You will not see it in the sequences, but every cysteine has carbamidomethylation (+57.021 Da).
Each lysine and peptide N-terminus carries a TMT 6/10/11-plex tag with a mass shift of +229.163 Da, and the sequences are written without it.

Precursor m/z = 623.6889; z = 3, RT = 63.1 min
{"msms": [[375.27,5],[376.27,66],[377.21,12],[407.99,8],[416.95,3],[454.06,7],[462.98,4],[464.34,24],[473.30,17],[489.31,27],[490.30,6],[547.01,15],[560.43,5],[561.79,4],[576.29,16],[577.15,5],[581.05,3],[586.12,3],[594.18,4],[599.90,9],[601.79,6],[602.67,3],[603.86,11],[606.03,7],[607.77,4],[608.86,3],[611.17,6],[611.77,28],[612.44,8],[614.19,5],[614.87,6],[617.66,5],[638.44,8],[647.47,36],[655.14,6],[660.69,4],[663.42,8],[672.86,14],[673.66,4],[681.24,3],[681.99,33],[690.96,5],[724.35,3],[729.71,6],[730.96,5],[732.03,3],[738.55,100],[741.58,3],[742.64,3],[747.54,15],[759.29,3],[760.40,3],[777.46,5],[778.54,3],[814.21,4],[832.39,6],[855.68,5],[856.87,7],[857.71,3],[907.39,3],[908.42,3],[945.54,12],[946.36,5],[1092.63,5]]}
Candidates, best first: {"EVCITIFNSSIK": "99%"}
Formula: C78[13C]8H143N17[15N]2O24S
Monoisotopic mass: 1868.0483 Da
Precursor error: -1.8 ppm
Matched intensity: 66%
Cleavages seen: 7 of 11
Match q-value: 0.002
From protein: Interferon gamma receptor 1 (IFNGR1, P15260)
Observed mass: 1868.045 Da
Peak labels:
376.27: y_1
377.21: y_1 M+1
464.34: b_6-H2O++
473.30: b_6++
489.31: y_2
490.30: y_2 M+1
547.01: b_7++
576.29: y_3
577.15: y_3 M+1
603.86: b_8++
638.44: b_9-H2O++
647.47: b_9++
663.42: y_4
681.99: b_10-H2O++
738.55: b_11-H2O++
747.54: b_11++
777.46: y_5
778.54: y_5 M+1
832.39: b_5
945.54: b_6
946.36: b_6 M+1
1092.63: b_7

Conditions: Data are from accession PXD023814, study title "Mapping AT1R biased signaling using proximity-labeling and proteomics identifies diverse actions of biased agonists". Organism of origin: Homo sapiens. The sample: material: cells (streptavidin-enriched proximity-labeled proteins); genotype: doxycycline-inducible AT1R-APEX overexpression; extract: biotin-streptavidin enrichment; method: TMT multiplexed labeling, Orbitrap. Digestion of the proteins employed trypsin. Dissociation method: CID. Expect fragment mass errors of up to 0.5 m/z.